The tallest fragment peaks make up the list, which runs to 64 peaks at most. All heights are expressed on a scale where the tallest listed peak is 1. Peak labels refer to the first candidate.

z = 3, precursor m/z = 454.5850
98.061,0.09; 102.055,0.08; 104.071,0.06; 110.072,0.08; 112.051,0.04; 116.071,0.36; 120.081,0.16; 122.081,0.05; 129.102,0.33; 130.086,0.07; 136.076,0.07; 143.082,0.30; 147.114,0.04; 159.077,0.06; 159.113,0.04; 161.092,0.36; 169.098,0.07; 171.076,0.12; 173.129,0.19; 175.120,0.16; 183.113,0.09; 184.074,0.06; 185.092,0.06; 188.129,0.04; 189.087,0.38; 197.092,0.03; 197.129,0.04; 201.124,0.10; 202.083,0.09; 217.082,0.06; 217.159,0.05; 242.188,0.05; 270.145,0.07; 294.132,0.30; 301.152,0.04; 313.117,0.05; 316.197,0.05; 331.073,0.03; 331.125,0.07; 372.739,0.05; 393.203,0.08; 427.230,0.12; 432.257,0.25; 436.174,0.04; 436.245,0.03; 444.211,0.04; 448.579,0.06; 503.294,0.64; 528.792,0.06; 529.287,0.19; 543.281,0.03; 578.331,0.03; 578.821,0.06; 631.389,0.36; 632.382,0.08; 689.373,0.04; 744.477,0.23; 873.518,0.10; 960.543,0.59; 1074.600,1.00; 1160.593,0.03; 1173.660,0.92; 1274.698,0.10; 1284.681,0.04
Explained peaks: 175.12 -> y1+ | 432.26 -> y4+ | 503.29 -> y5+ | 631.39 -> y6+ | 316.20 -> y6++ | 744.48 -> y7+ | 372.74 -> y7++ | 873.52 -> y8+ | 960.54 -> y9+ | 1074.60 -> y10+ | 1173.66 -> y11+ | 1274.70 -> y12+ | 189.09 -> b2+ | 528.79 -> y10-H2O++ | 529.29 -> y10-NH3++ | 578.33 -> y11-H2O++ | 578.82 -> y11-NH3++ | 171.08 -> b2-H2O+ | 270.15 -> b3-H2O+ | 161.09 -> a2+ | 448.58 -> p-H2O+++ | 173.13 -> internal TV-CO | 183.11 -> internal TV-H2O | 201.12 -> internal TV | 202.08 -> internal NS | 217.08 -> internal SE | 242.19 -> internal LK | 301.15 -> internal VNS | 313.12 -> internal NSE-H2O | 331.13 -> internal NSE | 444.21 -> internal NSEL | 102.06 -> Imm-E
Likeliest peptide: STVNSELKAGSLR
Estimated confidence: 99%
Modified residues: none | Molecular formula: C56H100N18O21 | Monoisotopic mass: 1360.7310 Da | Precursor error: +1.6 ppm | Explained intensity: 69% | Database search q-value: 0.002 | Protein match: GATOR2 complex protein MIOS (MIOS, Q9NXC5) | Protein's organism: Homo sapiens | Stretches of unproven order: G10-L12

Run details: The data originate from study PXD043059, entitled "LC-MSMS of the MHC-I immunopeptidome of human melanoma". Organism(s): Homo sapiens. Recorded for this sample: extract: MHC class I immunoprecipitated peptides. These peptides were analyzed without prior protease digestion. MS/MS acquired on orbitrap.